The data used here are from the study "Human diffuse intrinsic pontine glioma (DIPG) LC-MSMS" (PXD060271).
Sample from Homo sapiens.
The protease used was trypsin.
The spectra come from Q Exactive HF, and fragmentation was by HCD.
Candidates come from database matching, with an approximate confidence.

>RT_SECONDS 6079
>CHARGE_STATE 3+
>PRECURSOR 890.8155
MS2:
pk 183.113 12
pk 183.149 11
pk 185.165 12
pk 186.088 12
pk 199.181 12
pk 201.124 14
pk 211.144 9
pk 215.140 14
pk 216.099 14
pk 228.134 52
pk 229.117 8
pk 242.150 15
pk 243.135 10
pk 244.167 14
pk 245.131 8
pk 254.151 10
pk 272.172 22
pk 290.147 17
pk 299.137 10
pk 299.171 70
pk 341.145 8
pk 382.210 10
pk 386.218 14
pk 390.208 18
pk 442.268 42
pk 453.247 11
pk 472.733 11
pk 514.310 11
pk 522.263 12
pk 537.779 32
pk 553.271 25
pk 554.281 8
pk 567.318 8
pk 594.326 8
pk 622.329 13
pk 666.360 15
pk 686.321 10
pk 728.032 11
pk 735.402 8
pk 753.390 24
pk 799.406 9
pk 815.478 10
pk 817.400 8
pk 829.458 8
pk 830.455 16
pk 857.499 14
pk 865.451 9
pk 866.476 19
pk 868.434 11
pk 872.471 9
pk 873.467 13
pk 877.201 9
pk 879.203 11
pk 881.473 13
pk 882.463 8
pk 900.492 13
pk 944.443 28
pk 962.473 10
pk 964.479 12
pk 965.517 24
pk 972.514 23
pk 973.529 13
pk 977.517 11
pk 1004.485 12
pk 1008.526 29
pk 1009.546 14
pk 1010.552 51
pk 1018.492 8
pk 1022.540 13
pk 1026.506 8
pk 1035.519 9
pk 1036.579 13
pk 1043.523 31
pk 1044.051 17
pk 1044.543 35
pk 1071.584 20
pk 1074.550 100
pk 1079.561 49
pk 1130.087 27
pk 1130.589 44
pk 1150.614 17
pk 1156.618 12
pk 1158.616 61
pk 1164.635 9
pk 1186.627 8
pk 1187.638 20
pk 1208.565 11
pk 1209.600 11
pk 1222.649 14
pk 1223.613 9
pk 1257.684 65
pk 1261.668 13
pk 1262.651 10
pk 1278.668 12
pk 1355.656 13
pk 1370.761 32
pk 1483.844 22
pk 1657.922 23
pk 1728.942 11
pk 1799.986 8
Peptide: INALTAASEAAC[Propionamide]LIVSVDETIKNPR
Match confidence: very high
Runners-up: none
PTMs: propionamide on C12 | Monoisotopic mass: 2669.4058 Da | Mass error: +7.1 ppm | Bonds covered: 19 of 24 | Taxon: Homo sapiens | Observed mass: 2669.425 Da | Residues whose order the peaks leave open: I1-N2, S8-E9, E19-I21, P24-R25
Peak labels:
- b3, 299.171
- y11, 1257.684
- y10, 1158.616
- b2, 228.134
- y20(2+), 1079.561
- y21(2+) M+1, 1130.589
- y12, 1370.761
- y18(2+), 1008.526
- y21(2+), 1130.087
- y14, 1657.922
- y8, 972.514
- y2, 272.172
- y13, 1483.844
- y9, 1071.584
- y19(2+), 1044.051
- y3, 386.218
- y7, 857.499
- y16(2+), 900.492
- y15, 1728.942
- y4, 514.310
- y19-NH3(2+), 1035.519
- y16, 1799.986
- b6-NH3, 567.318
- y22(2+), 1186.627
- y14(2+), 829.458